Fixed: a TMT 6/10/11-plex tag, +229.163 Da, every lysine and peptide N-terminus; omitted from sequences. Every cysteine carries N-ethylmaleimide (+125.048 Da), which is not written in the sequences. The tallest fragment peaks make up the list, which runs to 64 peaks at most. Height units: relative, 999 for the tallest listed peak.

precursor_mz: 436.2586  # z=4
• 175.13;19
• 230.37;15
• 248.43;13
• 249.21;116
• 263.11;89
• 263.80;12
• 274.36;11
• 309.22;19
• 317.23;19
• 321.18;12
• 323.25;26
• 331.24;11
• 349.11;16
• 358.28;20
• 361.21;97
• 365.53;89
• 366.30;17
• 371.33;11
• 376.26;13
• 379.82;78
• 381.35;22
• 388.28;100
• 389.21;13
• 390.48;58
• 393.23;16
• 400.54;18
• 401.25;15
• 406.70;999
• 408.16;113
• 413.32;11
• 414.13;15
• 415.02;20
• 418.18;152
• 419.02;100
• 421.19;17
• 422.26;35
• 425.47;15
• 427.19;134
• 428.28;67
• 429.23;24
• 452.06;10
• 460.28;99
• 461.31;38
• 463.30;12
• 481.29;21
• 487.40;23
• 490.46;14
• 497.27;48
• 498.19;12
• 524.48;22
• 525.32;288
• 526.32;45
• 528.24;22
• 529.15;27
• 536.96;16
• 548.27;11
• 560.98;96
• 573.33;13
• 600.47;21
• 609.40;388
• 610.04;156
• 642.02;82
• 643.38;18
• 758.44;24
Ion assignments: 361.21 -> y3 +SVR; 460.28 -> y4 +V; 487.40 -> y8^2; 560.98 -> y9^2 +F; 609.40 -> y10^2 +P; 406.70 -> y10^3; 388.28 -> b2 +TG; 525.32 -> b3 +H; 263.11 -> b3^2; 642.02 -> b9^2; 600.47 -> y10-H2O^2; 497.27 -> a3; 389.21 -> b2 isotope; 461.31 -> y4 isotope; 526.32 -> b3 isotope
Best hit: TGHPFRFPLVSVR (almost certain)
Theoretical neutral mass: 1740.9990 Da
Mass error: +3.6 ppm
Matched intensity: 58%
Backbone bonds with an ion: 6 of 12
Protein's organism: Mus musculus
Observed mass: 1741.005 Da

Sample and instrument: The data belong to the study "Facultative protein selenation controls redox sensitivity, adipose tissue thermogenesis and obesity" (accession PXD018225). Origin (species): Mus musculus. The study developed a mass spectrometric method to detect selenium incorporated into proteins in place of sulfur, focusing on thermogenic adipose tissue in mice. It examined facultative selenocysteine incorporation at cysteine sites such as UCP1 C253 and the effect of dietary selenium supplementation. Digestion: trypsin. Mass spectrometer LTQ Orbitrap Velos, fragmentation CID. Fragment masses are of low resolution, good to about 0.5 m/z.